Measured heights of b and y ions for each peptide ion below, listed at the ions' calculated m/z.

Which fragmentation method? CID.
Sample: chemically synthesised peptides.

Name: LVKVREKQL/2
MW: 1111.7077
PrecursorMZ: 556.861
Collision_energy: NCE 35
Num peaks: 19
213.160 6 b2
259.153 1 y4^2
260.160 3 y2
341.255 1 b3
363.237 2 b6^2
386.737 2 y6^2
388.255 6 y3
427.285 2 b7^2
440.323 7 b4
450.785 44 y7^2
491.314 100 b8^2
500.319 59 y8^2
517.298 7 y4
596.424 3 b5
673.399 12 y5
725.467 5 b6
772.468 20 y6
853.562 14 b7
900.562 14 y7

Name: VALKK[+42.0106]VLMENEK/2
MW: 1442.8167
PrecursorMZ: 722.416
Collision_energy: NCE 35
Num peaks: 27
276.155 3 y2
284.197 4 b3
341.237 2 b6^2
390.198 17 y3
397.779 3 b7^2
412.292 7 b4
463.299 2 b8^2
519.241 24 y4
527.820 2 b9^2
580.821 38 y9^2
582.397 29 b5
584.842 2 b10^2
637.363 60 y10^2
649.363 7 b11^2
650.281 49 y5
672.881 22 y11^2
681.466 35 b6
763.365 53 y6
794.550 40 b7
862.434 71 y7
925.590 28 b8
1032.539 100 y8
1054.633 22 b9
1160.634 15 y9
1168.676 7 b10
1273.718 6 y10
1297.718 13 b11

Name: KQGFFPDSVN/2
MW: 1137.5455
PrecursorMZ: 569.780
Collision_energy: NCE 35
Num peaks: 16
232.129 4 y2
257.161 2 b2
319.161 2 y3
434.188 2 y4
454.219 7 b8^2
461.251 61 b4
503.753 40 b9^2
531.241 100 y5
608.319 99 b5
678.309 47 y6
705.372 4 b6
820.399 10 b7
825.378 2 y7
882.399 5 y8
907.431 12 b8
1006.499 99 b9

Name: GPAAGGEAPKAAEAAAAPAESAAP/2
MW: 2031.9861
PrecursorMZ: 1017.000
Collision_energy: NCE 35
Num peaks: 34
545.257 3 y6
554.275 4 b13^2
611.278 6 b8
642.309 7 y7
663.338 3 y15^2
711.865 3 y16^2
713.346 15 y8
780.394 2 b19^2
784.384 12 y9
811.905 8 y18^2
840.415 2 y19^2
855.421 3 y10
868.926 4 y20^2
888.432 23 b21^2
904.445 2 y21^2
907.463 7 b11
923.950 100 b22^2
926.458 5 y11
959.469 7 b23^2
978.500 10 b12
988.490 3 y23^2
1107.543 9 b13
1126.537 2 y13
1178.580 12 b14
1249.617 19 b15
1320.654 43 b16
1325.670 1 y15
1391.691 25 b17
1422.722 7 y16
1488.744 2 b18
1493.759 2 y17
1622.802 2 y18
1775.856 3 b21
1846.893 6 b22

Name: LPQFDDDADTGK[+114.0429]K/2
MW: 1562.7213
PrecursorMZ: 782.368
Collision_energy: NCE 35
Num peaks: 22
339.203 2 b3
389.251 3 y2
446.272 5 y3
486.271 3 b4
547.320 32 y4
601.298 7 b5
662.347 8 y5
677.299 4 y11^2
709.315 3 b12^2
716.325 15 b6
725.826 100 y12^2
733.384 15 y6
831.352 9 b7
848.411 14 y7
902.389 1 b8
963.438 15 y8
1017.416 18 b9
1078.465 19 y9
1118.464 1 b10
1225.533 24 y10
1353.592 6 y11
1417.623 3 b12

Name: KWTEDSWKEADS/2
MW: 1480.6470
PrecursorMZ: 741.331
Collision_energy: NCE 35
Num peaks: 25
292.114 1 y3
315.182 7 b2
416.229 2 b3
421.157 2 y4
531.256 6 b8^2
533.720 2 y9^2
545.272 4 b4
549.251 9 y5
584.244 4 y10^2
595.777 10 b9^2
631.296 24 b10^2
660.299 15 b5
677.283 8 y11^2
688.810 100 b11^2
735.331 2 y6
747.331 1 b6
822.363 11 y7
933.410 11 b7
937.390 7 y8
1061.505 11 b8
1066.432 3 y9
1167.480 13 y10
1190.548 3 b9
1261.585 1 b10
1353.559 34 y11